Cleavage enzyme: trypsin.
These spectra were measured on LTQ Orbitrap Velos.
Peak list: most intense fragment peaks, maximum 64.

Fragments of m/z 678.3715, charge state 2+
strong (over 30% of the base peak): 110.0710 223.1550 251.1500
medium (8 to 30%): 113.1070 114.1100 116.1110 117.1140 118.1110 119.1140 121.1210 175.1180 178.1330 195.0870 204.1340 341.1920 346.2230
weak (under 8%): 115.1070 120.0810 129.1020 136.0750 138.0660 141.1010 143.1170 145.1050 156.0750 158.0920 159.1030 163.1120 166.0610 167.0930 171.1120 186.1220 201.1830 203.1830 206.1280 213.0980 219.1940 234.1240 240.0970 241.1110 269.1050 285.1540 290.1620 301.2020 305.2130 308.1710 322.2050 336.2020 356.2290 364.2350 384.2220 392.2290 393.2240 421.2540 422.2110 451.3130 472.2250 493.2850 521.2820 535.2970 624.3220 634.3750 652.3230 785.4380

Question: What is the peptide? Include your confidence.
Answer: {"HLLHGLNVMHGK": "99%"}

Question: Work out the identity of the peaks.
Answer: 110.0710 imm. H | 129.1020 y1-H2O | 143.1170 int. GL-CO | 167.0930 int. HG-CO | 171.1120 int. GL | 186.1220 y2-H2O | 195.0870 int. HG | 204.1340 y2 | 223.1550 a2 | 241.1110 int. MH-CO | 251.1500 b2 | 269.1050 int. MH | 285.1540 int. GLN | 308.1710 int. LHG | 336.2020 b6^2 | 341.1920 y3 | 346.2230 b3-H2O | 364.2350 b3 | 384.2220 b7-H2O^2 | 393.2240 b7^2 | 421.2540 int. LLHG | 422.2110 int. HGLN | 785.4380 b7

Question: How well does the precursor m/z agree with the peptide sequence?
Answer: theoretical_mz=678.3719; error=-0.6 ppm.

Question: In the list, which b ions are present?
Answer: b2, b3, b6 and b7.

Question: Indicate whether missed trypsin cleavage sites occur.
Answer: No missed cleavages.